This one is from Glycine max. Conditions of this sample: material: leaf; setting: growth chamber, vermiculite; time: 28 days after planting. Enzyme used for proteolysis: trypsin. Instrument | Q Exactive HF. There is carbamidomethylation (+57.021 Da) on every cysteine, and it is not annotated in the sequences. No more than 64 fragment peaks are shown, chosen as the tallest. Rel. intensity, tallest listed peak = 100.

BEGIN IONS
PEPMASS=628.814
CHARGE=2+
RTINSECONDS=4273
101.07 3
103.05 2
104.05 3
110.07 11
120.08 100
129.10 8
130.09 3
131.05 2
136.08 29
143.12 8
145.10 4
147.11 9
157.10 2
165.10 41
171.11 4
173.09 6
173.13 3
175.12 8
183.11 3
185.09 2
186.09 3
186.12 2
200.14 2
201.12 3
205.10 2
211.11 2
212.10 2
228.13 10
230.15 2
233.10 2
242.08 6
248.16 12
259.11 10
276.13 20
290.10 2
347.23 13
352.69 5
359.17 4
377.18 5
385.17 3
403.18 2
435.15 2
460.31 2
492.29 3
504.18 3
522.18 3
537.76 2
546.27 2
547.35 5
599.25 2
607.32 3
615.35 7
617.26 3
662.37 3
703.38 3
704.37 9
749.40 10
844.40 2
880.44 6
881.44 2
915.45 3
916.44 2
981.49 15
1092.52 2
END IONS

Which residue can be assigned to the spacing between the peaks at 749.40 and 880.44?
Difference 131.04, in line with methionine (M) (residue mass 131.04).

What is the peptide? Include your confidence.
* FQTMSDSIVTK (prob. 0.99)

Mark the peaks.
147.11 y1, 248.16 y2, 347.23 y3, 460.31 y4, 547.35 y5, 662.37 y6, 749.40 y7, 880.44 y8, 981.49 y9, 276.13 b2, 377.18 b3, 129.10 y1-H2O, 130.09 y1-NH3, 230.15 y2-H2O, 546.27 y10-H2O²⁺, 259.11 b2-NH3, 359.17 b3-H2O, 173.13 int(SI-CO), 183.11 int(SI-H2O), 201.12 int(SI), 205.10 int(TM-CO), 233.10 int(TM), 290.10 int(SDS), 403.18 int(SDSI), 435.15 int(TMSD), 101.07 imm(Q), 104.05 imm(M), 120.08 imm(F)

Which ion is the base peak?
The ion at m/z 120.08 is imm(F), corresponding to the immonium ion of phenylalanine.